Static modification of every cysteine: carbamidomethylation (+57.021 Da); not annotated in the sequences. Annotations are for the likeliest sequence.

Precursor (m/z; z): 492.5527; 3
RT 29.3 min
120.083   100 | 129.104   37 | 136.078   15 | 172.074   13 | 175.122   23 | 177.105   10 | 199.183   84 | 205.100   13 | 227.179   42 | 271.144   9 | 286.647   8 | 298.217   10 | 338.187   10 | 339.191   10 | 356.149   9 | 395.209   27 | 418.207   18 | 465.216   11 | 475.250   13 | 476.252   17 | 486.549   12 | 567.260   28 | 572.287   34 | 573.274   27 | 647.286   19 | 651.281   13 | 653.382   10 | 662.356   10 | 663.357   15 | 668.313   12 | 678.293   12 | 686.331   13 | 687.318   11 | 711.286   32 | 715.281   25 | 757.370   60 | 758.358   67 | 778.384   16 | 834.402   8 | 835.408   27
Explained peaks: 175.122 is y1, 395.209 is y3, 567.260 is y5, 668.313 is y6, 711.286 is b5, 356.149 is b5(2+), 651.281 is y6-NH3, 647.286 is b5-CH4SO, 486.549 is p-H2O(3+), 136.078 is Imm-Y
Suggested sequence: M[Oxidation]RYEDPTGDYGR
Confidence: probable, 90%
Mods: oxidation on M1
Theoretical neutral mass: 1474.6147 Da
Precursor error: +14.6 ppm
Bond coverage: 5 of 11
Measured neutral mass: 1474.636 Da
Order not shown by the fragments: M1-D5, G8-D9, Y10-G11
Looks chimeric with: IIANPEGNR (2+, m/z 492.27): 227.179 is b2, 298.217 is b3, 572.287 is y5, 686.331 is y6, 757.370 is y7

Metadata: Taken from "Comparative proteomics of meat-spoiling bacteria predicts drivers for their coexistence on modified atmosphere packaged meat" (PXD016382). Sample conditions: material: bacterial cells; medium: meat simulation medium; time: exponential growth phase. Enzyme: trypsin. MS instrument: Q Exactive HF-X | fragmentation: HCD.